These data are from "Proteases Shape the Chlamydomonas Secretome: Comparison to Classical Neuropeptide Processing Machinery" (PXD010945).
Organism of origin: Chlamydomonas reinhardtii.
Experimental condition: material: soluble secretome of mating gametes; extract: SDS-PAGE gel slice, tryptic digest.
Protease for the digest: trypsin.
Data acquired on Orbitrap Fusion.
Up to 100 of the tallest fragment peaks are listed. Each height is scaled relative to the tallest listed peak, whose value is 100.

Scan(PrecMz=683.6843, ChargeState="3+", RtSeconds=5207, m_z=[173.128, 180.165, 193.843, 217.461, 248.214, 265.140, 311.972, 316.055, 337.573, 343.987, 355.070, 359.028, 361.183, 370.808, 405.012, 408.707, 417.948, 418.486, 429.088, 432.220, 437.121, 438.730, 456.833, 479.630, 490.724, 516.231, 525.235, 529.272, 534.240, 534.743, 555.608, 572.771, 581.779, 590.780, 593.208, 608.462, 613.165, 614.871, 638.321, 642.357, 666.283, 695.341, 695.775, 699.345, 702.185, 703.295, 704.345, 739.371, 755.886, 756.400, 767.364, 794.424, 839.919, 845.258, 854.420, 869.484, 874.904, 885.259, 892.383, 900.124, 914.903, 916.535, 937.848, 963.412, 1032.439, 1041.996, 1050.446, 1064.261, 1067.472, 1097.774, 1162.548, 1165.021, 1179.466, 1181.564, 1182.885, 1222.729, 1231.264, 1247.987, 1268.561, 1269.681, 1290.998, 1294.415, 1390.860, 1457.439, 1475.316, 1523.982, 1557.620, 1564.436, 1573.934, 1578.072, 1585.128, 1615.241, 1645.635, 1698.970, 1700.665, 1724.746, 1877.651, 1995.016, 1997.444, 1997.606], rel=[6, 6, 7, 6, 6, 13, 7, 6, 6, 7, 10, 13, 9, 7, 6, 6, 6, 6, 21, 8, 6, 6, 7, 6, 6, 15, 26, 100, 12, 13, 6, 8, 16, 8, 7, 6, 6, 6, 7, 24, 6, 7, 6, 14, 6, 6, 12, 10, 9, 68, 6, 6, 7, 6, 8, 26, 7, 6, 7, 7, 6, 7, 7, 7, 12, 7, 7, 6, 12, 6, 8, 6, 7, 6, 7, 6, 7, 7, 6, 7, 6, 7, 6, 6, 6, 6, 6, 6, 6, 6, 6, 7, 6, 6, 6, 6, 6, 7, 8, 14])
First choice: QGEDVHATAASLLNLPAGER (confidence 90%)
Modified residues: none
Formula: C86H141N27O31
Calculated mass: 2048.0287 Da
Error: +1.2 ppm
Explained intensity: 43%
Backbone bonds with an ion: 9 of 19
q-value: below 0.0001
Organism: Chlamydomonas reinhardtii
Order not shown by the fragments: Q1-H6, A7-A10, G18-R20
Assigned peaks:
265.140	y5^2+
361.183	y3
432.220	y4
490.724	b10^2+
525.235	b11-H2O^2+
529.272	y5
534.240	b11^2+
534.743	b11^2+ isotope
581.779	b12-H2O^2+
590.780	b12^2+
638.321	b13-H2O^2+
642.357	y6
666.283	b6
695.341	b14-H2O^2+
704.345	b14^2+
739.371	y7-NH3
756.400	y7
869.484	y8
892.383	b9-NH3
963.412	b10-NH3
1050.446	b11-NH3
1067.472	b11
1162.548	b12-H2O